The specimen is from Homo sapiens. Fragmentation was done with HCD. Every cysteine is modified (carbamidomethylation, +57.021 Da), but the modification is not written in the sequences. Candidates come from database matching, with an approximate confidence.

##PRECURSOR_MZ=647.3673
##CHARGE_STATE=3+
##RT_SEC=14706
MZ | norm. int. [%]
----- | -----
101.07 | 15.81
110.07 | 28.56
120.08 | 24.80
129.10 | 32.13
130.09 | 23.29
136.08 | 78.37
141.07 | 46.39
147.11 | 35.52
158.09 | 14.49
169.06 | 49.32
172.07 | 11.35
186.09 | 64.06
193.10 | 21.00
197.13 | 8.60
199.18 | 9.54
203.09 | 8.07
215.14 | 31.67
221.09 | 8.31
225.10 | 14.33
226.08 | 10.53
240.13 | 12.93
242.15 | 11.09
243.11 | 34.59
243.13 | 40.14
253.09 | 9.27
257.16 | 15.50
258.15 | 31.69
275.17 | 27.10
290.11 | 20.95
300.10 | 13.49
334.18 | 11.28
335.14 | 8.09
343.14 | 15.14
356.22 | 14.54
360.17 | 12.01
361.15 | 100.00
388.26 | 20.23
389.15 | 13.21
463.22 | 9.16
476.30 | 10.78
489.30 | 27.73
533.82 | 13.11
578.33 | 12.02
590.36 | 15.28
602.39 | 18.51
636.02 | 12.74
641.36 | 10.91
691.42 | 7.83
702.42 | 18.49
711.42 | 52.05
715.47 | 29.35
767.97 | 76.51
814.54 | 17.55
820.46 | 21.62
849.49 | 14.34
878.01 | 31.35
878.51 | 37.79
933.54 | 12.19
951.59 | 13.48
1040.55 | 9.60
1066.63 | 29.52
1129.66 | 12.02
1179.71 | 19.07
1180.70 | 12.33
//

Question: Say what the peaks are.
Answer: 147.11 (y1); 275.17 (y2); 388.26 (y3); 489.30 (y4); 602.39 (y5); 715.47 (y6); 814.54 (y7); 951.59 (y8); 476.30 (y8^2+); 1066.63 (y9); 533.82 (y9^2+); 1179.71 (y10); 590.36 (y10^2+); 711.42 (y12^2+); 767.97 (y13^2+); 849.49 (y14^2+); 878.01 (y15^2+); 186.09 (b2); 243.11 (b3); 129.10 (y1-H2O); 130.09 (y1-NH3); 257.16 (y2-H2O); 258.15 (y2-NH3); 702.42 (y12-H2O^2+); 169.06 (b2-NH3); 225.10 (b3-H2O); 226.08 (b3-NH3); 389.15 (b4-NH3); 158.09 (a2); 641.36 (precursor-H2O^3+); 172.07 (internal NG); 193.10 (internal GY-CO); 197.13 (internal LT-H2O); 215.14 (internal LT); 221.09 (internal GY); 242.15 (internal LQ); 243.13 (internal LE); 253.09 (internal DH); 334.18 (internal GYL); 335.14 (internal NGY); 356.22 (internal LEL); 463.22 (internal GYLE); 101.07 (imm. Q); 110.07 (imm. H); 136.08 (imm. Y); 878.51 (y15^2+ iso1)

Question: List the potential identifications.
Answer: {"ANGYLELLDHVLLTLQK": "99%"}

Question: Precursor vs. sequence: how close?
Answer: The calculated m/z equals 647.3666; accordingly, the error equals +1.1 ppm.

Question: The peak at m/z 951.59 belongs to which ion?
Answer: Ion: y8. m/z: 951.59. Corresponds to the last 8 residues (HVLLTLQK), charge 1+.

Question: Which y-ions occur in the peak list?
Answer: y1, y2, y3, y4, y5, y6, y7, y8, y9, y10, y12, y13, y14 and y15.

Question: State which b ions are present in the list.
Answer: b2 and b3.